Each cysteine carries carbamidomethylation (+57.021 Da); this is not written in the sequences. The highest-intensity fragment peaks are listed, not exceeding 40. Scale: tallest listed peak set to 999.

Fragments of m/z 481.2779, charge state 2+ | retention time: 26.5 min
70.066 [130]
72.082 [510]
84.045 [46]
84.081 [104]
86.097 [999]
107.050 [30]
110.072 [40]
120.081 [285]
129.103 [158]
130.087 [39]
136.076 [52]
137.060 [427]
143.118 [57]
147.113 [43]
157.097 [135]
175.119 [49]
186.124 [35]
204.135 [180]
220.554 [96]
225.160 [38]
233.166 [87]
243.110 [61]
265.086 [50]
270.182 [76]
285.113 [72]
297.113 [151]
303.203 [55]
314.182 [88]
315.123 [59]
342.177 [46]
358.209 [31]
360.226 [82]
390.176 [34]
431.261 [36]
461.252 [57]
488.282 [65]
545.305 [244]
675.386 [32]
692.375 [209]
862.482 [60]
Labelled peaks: 147.113 is y1; 204.135 is y2; 303.203 is y3; 360.226 is y4; 431.261 is y5; 488.282 is y6; 545.305 is y7; 692.375 is y8; 862.482 is y10; 157.097 is b2; 270.182 is b3; 130.087 is y1-NH3; 186.124 is y2-H2O; 129.103 is a2; 243.110 is internal GGAG; 72.082 is V immonium; 84.081 is K-NH3 immonium; 86.097 is L/I immonium; 120.081 is F immonium
Candidate peptides: {"VGLFGGAGVGK": "99%"}
Elemental formula: C44H72N12O12 | Theoretical neutral mass: 960.5393 Da | Mass error: +2.1 ppm | Explained intensity: 67% | Cleavages seen: 10 of 10

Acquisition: Digestion: trypsin. MS instrument: Q Exactive HF | fragmentation: HCD.